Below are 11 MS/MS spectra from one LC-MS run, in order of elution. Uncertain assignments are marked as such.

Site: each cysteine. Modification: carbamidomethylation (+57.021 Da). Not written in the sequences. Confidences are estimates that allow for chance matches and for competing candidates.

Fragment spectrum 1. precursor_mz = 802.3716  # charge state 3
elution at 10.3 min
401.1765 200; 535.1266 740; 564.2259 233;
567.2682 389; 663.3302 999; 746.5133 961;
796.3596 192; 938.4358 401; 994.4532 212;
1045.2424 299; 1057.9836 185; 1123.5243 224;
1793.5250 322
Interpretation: TGNQQGSQGGNKNPGNFANDRDK as its M+1 isotope
Posterior probability: 0.60
Other possibilities: something else [0.40]
Matched peaks:
* 401.1765 = b4
* 567.2682 = y10++
* 796.3596 = precursor-NH3+++
* 938.4358 = y18++
* 1057.9836 = y20-NH3++
* 1123.5243 = y21++

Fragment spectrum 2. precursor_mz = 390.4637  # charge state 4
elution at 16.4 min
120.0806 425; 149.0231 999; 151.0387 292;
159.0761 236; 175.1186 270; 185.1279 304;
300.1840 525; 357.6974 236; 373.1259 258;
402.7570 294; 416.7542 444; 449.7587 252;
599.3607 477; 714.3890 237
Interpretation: not identified

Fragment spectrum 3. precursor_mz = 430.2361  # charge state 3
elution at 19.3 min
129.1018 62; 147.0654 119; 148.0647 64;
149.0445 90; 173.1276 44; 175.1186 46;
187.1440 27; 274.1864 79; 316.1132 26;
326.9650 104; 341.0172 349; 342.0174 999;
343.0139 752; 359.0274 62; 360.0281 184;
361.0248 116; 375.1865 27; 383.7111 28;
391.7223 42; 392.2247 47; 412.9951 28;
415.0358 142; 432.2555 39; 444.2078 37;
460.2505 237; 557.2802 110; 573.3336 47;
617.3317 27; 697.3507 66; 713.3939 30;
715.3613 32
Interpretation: KDEALGTLGEVR as its M+1 isotope
Posterior probability: 0.90
Other possibilities: n/a
Matched peaks:
* 175.1186 = y1
* 274.1864 = y2
* 444.2078 = b4
* 460.2505 = y4
* 573.3336 = y5
* 697.3507 = b7-H2O
* 713.3939 = y7-H2O
* 715.3613 = b7

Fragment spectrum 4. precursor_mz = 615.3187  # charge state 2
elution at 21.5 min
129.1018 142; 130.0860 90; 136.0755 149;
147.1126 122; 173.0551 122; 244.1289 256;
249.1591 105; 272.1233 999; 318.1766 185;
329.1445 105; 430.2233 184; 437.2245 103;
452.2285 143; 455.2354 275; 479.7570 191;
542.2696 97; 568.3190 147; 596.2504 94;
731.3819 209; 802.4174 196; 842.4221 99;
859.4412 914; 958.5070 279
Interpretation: GDVVGAYLHGNK
Posterior probability: 0.99
Other possibilities: n/a
Termini: one end was not made by the enzyme
Matched peaks:
* 129.1018 = y1-H2O
* 130.0860 = y1-NH3
* 136.0755 = imm(Y)
* 147.1126 = y1
* 173.0551 = b2
* 244.1289 = a3
* 272.1233 = b3
* 318.1766 = y3
* 430.2233 = y8++
* 437.2245 = y4-H2O
* 455.2354 = y4
* 479.7570 = y9++
* 568.3190 = y5
* 731.3819 = y6
* 802.4174 = y7
* 859.4412 = y8
* 958.5070 = y9

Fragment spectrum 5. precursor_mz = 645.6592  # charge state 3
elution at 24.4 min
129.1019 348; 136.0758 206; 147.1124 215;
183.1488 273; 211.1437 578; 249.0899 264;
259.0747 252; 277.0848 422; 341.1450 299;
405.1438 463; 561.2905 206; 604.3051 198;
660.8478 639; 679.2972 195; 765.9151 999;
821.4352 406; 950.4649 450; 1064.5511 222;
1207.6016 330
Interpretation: M[Oxidation]EQPIISGIAFNRDEAK
Posterior probability: 0.90
Other possibilities: n/a
Termini: one end was not made by the enzyme
Matched peaks:
* 129.1019 = y1-H2O
* 147.1124 = y1
* 183.1488 = PI-CO internal
* 211.1437 = PI internal
* 249.0899 = a2
* 259.0747 = b2-H2O
* 277.0848 = b2
* 341.1450 = b3-CH4SO
* 405.1438 = b3
* 604.3051 = y11++
* 660.8478 = y12++
* 765.9151 = y14++
* 821.4352 = y15-NH3++
* 950.4649 = y8
* 1207.6016 = y11

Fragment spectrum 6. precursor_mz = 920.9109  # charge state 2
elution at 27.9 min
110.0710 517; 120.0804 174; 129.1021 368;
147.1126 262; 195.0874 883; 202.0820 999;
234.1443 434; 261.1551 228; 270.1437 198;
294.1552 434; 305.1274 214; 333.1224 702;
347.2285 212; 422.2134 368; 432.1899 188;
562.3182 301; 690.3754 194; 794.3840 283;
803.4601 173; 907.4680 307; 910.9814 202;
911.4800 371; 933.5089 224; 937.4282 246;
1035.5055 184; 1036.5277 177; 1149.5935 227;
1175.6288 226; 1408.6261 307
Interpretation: SNMVEAAAESSEELMNK as its M+1 isotope
Posterior probability: 0.85
Other possibilities: something else [0.15]
Matched peaks:
* 129.1021 = y1-H2O
* 147.1126 = y1
* 202.0820 = b2
* 261.1551 = y2
* 305.1274 = a3
* 333.1224 = b3
* 432.1899 = b4
* 937.4282 = y8
* 1408.6261 = y13

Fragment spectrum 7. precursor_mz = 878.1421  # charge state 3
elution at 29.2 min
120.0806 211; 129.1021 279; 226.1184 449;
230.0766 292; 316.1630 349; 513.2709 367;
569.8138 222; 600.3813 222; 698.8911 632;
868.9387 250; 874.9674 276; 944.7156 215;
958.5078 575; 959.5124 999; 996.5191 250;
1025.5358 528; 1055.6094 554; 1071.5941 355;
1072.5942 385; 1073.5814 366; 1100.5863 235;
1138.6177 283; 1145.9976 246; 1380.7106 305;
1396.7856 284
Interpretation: TVRPAITDNGLIGDLVDNHVVVEGK as its M+1 isotope
Posterior probability: 0.60
Other possibilities: something else [0.40]
Matched peaks:
* 129.1021 = y1-H2O
* 513.2709 = b10++
* 569.8138 = b11++
* 1025.5358 = b10
* 1100.5863 = b21++
* 1138.6177 = b11
* 1380.7106 = y13

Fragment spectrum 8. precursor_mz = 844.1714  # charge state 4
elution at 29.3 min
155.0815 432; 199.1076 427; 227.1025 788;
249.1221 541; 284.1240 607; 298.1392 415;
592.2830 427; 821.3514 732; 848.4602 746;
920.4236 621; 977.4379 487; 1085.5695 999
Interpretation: THGAGPADNVGPEPEAAGLELQGLGWPNKFGTGK as its M+1 isotope
Posterior probability: 0.60
Other possibilities: something else [0.40]
Matched peaks:
* 155.0815 = GP internal
* 199.1076 = PE-CO internal
* 227.1025 = PE internal
* 284.1240 = PAD internal
* 298.1392 = PEA internal
* 592.2830 = b7
* 821.3514 = b9
* 848.4602 = y8
* 920.4236 = b10
* 977.4379 = b11
* 1085.5695 = y21++

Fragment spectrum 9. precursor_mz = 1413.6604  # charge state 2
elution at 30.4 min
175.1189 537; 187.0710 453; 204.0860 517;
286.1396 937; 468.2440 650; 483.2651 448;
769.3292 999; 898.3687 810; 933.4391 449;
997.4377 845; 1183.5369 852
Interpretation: EGVITVEEGSGLDNELSVVEGM[Oxidation]QFDR as its M+1 isotope
Posterior probability: 0.85
Other possibilities: something else [0.15]
Matched peaks:
* 175.1189 = y1
* 187.0710 = b2
* 286.1396 = b3
* 769.3292 = y6
* 898.3687 = y7
* 933.4391 = y8-CH4SO
* 997.4377 = y8
* 1183.5369 = y10

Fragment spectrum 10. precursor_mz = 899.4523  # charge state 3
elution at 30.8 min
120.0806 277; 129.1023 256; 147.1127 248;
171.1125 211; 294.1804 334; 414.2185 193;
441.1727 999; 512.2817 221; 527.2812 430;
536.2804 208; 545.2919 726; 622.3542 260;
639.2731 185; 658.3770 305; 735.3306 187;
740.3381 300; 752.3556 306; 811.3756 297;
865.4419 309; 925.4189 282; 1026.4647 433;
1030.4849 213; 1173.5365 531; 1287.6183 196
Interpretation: VASSSLIPNNDPTLLFTNAGM[Oxidation]NQFK as its M+1 isotope
Posterior probability: 0.90
Other possibilities: n/a
Matched peaks:
* 120.0806 = imm(F)
* 129.1023 = y1-H2O
* 147.1127 = y1
* 171.1125 = b2
* 294.1804 = y2
* 441.1727 = PNND internal
* 527.2812 = b6-H2O
* 536.2804 = y4
* 545.2919 = b6
* 639.2731 = PNNDPT internal
* 658.3770 = b7
* 740.3381 = y6
* 811.3756 = y7
* 925.4189 = y8
* 1026.4647 = y9
* 1173.5365 = y10

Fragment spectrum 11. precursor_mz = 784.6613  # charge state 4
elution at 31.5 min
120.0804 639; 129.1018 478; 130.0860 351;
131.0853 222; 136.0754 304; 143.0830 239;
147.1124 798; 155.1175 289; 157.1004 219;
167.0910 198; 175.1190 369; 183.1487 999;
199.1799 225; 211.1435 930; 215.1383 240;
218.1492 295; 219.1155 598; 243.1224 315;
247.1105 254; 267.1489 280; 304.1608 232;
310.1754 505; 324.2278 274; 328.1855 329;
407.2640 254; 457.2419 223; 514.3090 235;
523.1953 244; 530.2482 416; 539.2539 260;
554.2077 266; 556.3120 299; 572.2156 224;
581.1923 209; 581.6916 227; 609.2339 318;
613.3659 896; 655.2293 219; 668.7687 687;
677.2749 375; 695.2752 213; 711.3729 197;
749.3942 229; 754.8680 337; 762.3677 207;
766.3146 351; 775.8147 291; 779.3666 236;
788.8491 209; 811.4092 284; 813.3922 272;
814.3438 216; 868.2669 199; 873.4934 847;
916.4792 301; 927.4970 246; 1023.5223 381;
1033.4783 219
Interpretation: M[Oxidation]VAGTSHLYTLLPIIEAADVTGHDPAQVAK as its M+1 isotope
Posterior probability: 0.90
Other possibilities: n/a
Matched peaks:
* 129.1018 = y1-H2O
* 130.0860 = y1-NH3
* 136.0754 = imm(Y)
* 147.1124 = y1
* 218.1492 = y2
* 219.1155 = a2
* 247.1105 = b2
* 324.2278 = LLP internal
* 530.2482 = b10-H2O++
* 539.2539 = b10++
* 613.3659 = y6
* 749.3942 = b8-CH4SO
* 754.8680 = y15++
* 811.4092 = y16++
* 813.3922 = b8
* 916.4792 = y18++
* 1023.5223 = y10

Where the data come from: Metaproteomic analysis of biological traces recovered from historical garments to identify proteins from humans, microbes and other organisms. Thirteen textile samples were analysed. The sample: material: biological traces on historical clothing; extract: SDS-PAGE single band, trypsin digest. Proteolysis: trypsin. The instrument in this experiment was Orbitrap Astral.